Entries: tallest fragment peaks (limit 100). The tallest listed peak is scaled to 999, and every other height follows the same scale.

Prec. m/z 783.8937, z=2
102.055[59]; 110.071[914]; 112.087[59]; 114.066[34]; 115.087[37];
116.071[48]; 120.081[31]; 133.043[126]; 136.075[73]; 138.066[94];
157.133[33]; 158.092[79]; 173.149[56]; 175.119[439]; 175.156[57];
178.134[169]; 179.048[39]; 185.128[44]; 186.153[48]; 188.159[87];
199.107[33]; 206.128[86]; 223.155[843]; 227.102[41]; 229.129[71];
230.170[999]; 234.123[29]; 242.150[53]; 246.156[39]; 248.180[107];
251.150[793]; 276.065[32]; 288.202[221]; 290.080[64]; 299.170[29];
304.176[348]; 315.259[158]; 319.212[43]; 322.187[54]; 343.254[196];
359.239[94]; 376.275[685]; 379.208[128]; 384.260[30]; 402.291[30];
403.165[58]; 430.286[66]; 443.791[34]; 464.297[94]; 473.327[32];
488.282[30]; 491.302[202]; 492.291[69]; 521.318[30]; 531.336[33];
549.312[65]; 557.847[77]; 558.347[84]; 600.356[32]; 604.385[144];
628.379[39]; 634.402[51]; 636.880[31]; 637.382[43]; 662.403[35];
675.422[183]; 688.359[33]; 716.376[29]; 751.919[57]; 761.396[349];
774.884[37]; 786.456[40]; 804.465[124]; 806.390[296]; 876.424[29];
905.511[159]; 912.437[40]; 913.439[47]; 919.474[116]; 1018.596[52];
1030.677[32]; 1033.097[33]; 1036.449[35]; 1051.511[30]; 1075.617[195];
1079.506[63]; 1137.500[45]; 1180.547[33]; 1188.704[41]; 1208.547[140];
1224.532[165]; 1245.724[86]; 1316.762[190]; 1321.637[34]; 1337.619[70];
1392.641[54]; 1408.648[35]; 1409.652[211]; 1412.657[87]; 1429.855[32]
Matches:
* [TMT6plex]-LSTC[Carbamidomethyl]DLC[Carbamidomethyl]EIAR - almost certain
Chemical formula: C61[13C]4H112N17[15N]O22S2; Calculated monoisotopic mass: 1565.7745 Da; Share of listed intensity explained: 32%; Bonds covered: 10 of 10; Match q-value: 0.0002; Precursor neutral mass: 1565.773 Da; Residues whose order the peaks leave open: none
Fragment annotation: 102.055 (imm. E), 112.087 (imm. R-NH3), 133.043 (imm. C(cam)), 158.092 (y1-NH3), 175.119 (y1), 229.129 (y2-NH3), 230.170 (intact tag), 246.156 (y2), 315.259 (a1), 343.254 (b1), 359.239 (y3), 402.291 (a2), 403.165 (LC[Carbamidomethyl]E internal), 430.286 (b2), 488.282 (y4), 531.336 (b3), 761.396 (y6), 774.884 (precursor-H2O^2+), 806.390 (b5), 876.424 (y7), 919.474 (b6), 1036.449 (y8), 1051.511 (a7), 1079.506 (b7), 1137.500 (y9), 1180.547 (a8), 1208.547 (b8), 1224.532 (y10), 1321.637 (b9)

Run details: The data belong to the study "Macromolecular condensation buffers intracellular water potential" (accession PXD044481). Source organism: Mus musculus. Recorded for this sample: material: primary lung fibroblasts; tmt channels: control, hypoosmotic, hyperosmotic, low temperature, high temperature (duplicates) mixed in one run. The sample was digested using trypsin. Acquisition details: instrument Q Exactive, fragmentation HCD.